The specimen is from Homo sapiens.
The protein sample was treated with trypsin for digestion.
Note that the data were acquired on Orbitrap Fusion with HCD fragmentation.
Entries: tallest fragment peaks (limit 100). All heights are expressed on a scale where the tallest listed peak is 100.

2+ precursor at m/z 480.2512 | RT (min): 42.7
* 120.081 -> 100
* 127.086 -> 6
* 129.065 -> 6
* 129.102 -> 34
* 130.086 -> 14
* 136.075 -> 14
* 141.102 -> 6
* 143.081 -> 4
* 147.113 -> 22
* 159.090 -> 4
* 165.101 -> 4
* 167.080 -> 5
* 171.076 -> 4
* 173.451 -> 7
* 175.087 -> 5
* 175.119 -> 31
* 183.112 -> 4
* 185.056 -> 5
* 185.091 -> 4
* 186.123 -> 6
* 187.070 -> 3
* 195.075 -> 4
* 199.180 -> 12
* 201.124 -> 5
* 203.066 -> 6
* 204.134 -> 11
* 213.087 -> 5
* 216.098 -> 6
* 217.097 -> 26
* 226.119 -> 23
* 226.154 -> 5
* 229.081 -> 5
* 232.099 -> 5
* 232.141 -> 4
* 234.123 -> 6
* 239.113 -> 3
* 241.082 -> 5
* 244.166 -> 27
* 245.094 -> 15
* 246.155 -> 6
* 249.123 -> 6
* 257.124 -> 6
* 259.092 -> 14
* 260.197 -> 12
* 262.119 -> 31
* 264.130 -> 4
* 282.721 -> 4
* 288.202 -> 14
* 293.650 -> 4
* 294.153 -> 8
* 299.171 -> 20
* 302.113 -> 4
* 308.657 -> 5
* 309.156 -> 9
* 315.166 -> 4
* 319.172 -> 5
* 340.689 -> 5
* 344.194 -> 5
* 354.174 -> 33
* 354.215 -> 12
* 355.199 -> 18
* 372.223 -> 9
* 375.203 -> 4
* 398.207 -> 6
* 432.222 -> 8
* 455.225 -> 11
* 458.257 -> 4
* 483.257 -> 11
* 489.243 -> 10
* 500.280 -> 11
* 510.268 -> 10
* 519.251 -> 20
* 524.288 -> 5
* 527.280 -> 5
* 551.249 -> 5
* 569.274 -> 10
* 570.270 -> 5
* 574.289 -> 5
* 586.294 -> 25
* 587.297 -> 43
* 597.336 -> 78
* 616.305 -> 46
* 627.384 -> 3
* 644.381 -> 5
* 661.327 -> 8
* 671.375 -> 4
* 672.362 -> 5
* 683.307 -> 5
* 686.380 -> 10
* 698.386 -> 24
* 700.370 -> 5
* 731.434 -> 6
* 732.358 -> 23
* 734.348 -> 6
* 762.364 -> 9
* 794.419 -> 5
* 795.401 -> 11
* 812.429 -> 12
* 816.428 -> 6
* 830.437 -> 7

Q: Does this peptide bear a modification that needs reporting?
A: No.

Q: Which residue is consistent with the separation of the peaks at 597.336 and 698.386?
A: gap=101.050; residue=threonine (T); residue mass=101.048

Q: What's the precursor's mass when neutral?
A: Applying (m/z − 1.00728) × 2 yields 958.488 Da.

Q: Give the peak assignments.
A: 147.113 (y1); 244.166 (y2); 372.223 (y3); 500.280 (y4); 597.336 (y5); 299.171 (y5^2+); 698.386 (y6); 812.429 (y7); 262.119 (b2); 129.102 (y1-H2O); 130.086 (y1-NH3); 226.154 (y2-H2O); 354.215 (y3-H2O); 355.199 (y3-NH3); 483.257 (y4-NH3); 340.689 (y6-H2O^2+); 794.419 (y7-H2O); 795.401 (y7-NH3); 398.207 (y7-NH3^2+); 245.094 (b2-NH3); 570.270 (b5-H2O); 234.123 (a2); 455.225 (TPQQ internal); 120.081 (imm F)

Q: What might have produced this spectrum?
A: FNTPQQPK - high, 99%

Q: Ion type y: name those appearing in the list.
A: y1, y2, y3, y4, y5, y6 and y7.

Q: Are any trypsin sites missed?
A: It has none.

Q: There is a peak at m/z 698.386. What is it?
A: You are looking at y6 at m/z 698.386, which corresponds to the last 6 residues (TPQQPK), charge 1+.

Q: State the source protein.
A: Obg-like ATPase 1 (OLA1, Q9NTK5), residues 387 to 394.